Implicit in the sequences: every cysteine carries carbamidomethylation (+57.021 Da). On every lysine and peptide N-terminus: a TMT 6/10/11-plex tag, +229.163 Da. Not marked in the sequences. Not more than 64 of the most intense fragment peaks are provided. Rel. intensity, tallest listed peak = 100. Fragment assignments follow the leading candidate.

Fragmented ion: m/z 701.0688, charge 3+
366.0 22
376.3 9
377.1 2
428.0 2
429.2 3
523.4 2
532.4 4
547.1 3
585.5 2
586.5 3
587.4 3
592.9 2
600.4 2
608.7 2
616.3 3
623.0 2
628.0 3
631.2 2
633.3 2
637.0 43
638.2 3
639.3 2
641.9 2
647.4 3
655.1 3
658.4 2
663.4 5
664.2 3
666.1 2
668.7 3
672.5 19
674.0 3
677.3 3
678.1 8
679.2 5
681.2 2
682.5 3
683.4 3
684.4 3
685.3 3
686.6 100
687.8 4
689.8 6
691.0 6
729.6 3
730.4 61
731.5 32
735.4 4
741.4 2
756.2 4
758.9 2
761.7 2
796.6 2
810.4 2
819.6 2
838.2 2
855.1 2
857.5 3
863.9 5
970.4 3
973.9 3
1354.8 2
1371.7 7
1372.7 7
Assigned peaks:
366.0	y5^2+
376.3	y1
377.1	y1 iso1
532.4	y3
586.5	b4
637.0	b11^2+
677.3	b12-H2O^2+
686.6	b12^2+
730.4	y5
731.5	y5 iso1
857.5	b7
1371.7	b12
Leading candidate: GSLVSALEDNGVPTGVK
Probability correct: 90%
PTMs: only the fixed ones
Chemical formula: C86[13C]8H159N21[15N]2O30
Monoisotopic mass: 2100.1832 Da
Intensity explained: 63%
Bonds covered: 6 of 16
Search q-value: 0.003
Neutral mass: 2100.185 Da
Stretches of unproven order: G1-V4, S5-L7, E8-G11, P13-T14, G15-V16

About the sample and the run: Species listed for the study: Homo sapiens and Mus musculus. The sample: material: sorted blood reticulocytes; method: TMT multiplexed, SPS-MS3 with FAIMS; fraction: BPRP fraction 08. Proteolysis was carried out with trypsin. The fragmentation method was CID. The fragment scans are low resolution (about ±0.5 m/z).